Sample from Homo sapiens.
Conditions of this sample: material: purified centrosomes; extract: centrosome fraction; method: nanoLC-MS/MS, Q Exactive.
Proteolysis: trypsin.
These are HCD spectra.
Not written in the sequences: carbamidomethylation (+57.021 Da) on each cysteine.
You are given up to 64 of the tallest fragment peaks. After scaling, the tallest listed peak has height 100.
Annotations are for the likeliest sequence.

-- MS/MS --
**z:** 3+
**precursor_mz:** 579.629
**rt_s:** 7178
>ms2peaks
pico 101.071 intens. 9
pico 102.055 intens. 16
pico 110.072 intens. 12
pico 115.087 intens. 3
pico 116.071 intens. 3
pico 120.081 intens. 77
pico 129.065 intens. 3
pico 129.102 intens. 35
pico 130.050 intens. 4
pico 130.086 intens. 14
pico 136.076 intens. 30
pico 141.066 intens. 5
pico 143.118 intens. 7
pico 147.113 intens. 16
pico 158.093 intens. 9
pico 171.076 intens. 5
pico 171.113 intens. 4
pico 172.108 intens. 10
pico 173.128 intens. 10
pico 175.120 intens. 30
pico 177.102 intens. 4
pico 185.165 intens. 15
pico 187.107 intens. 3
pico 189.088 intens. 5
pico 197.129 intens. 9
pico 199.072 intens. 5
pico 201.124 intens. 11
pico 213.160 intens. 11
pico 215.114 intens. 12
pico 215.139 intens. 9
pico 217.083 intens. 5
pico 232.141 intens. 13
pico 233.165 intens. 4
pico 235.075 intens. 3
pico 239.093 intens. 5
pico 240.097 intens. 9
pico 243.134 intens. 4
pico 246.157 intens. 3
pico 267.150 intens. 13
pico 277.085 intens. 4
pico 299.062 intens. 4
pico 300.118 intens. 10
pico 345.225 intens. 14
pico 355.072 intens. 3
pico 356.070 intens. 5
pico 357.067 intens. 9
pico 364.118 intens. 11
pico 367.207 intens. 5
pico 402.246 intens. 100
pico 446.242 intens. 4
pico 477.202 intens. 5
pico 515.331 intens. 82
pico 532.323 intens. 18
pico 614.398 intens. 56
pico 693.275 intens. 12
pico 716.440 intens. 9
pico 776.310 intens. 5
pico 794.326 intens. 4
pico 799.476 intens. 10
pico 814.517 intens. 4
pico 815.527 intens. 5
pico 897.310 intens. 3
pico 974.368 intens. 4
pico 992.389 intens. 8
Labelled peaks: y1 +R (175.120), y2 +G (232.141), y3 +L (345.225), y4 +G (402.246), y5 +L (515.331), y6 +V (614.398), y8 +SL (814.517), b2 +SE (217.083), b6 (693.275), b7 +T (794.326), y1-NH3 (158.093), y2-NH3 (215.114), b2-H2O (199.072), b7-H2O (776.310), b9-H2O (992.389), a2 (189.088), int(LG-CO) (143.118), int(LG) (171.113), int(SL-CO) (173.128), int(LV-CO) (185.165), int(IT-H2O) (197.129), int(SL) (201.124), int(LV) (213.160), int(IT) (215.139), int(SM(+15.99)) (235.075), int(EI) (243.134), int(M(+15.99)E) (277.085), int(ESM(+15.99)) (364.118), int(SM(+15.99)EI) (477.202), E immonium (102.055)
Putative IDs: {"SESM(+15.99)EITESLVLGLGR": 0.99}
Modifications: oxidation on M4
Backbone bonds with an ion: 10 of 15
Protein: Protein furry homolog-like (FRYL, O94915)
Precursor neutral mass: 1735.865 Da
Residues whose order the peaks leave open: S1-E2, S3-I6, S9-L10